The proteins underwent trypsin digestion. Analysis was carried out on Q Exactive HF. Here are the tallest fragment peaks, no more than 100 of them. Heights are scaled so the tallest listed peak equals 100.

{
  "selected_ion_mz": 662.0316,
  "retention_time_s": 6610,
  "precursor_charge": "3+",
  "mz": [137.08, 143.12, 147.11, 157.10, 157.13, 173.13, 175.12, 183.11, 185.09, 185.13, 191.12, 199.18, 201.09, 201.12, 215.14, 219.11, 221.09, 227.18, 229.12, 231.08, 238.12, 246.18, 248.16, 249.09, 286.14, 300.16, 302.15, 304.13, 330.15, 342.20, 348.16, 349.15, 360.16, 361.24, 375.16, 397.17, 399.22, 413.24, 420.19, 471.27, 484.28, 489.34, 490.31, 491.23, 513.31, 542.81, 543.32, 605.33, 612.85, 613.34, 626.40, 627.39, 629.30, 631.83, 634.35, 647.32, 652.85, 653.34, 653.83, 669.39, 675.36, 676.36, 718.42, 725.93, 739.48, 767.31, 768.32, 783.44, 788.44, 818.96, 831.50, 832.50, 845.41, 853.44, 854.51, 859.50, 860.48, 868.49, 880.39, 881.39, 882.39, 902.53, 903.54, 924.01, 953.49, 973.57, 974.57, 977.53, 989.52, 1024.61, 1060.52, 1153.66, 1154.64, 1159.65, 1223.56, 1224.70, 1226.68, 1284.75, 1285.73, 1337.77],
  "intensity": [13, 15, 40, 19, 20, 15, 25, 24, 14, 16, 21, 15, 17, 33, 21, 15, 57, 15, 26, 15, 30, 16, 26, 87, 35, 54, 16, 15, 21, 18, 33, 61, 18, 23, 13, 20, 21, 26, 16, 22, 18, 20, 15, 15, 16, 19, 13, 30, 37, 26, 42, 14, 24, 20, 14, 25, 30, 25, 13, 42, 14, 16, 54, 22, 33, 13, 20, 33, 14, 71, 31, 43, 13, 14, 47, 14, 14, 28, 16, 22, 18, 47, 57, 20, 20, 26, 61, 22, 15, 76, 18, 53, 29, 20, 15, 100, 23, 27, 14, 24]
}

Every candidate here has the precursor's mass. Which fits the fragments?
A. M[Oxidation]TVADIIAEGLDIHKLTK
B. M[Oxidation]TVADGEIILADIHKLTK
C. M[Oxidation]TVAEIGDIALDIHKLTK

A fits best.

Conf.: secure
Assignments: 147.11: y1, 185.09: b2-CH4SO, 221.09: a2, 231.08: b2-H2O, 248.16: y2, 249.09: b2, 286.14: int(VAD), 300.16: int(ADI), 330.15: b3-H2O, 342.20: int(DII), 348.16: b3, 361.24: y3, 399.22: int(VADI), 413.24: int(ADII), 489.34: y4, 612.85: y11++, 626.40: y5, 629.30: b6-H2O, 669.39: y12++, 725.93: y13++, 739.48: y6, 783.44: y14++, 818.96: y15++, 854.51: y7, 859.50: y16-H2O++, 868.49: y16++, 953.49: b10-CH4SO, 1024.61: y9, 1153.66: y10, 1224.70: y11, 1337.77: y12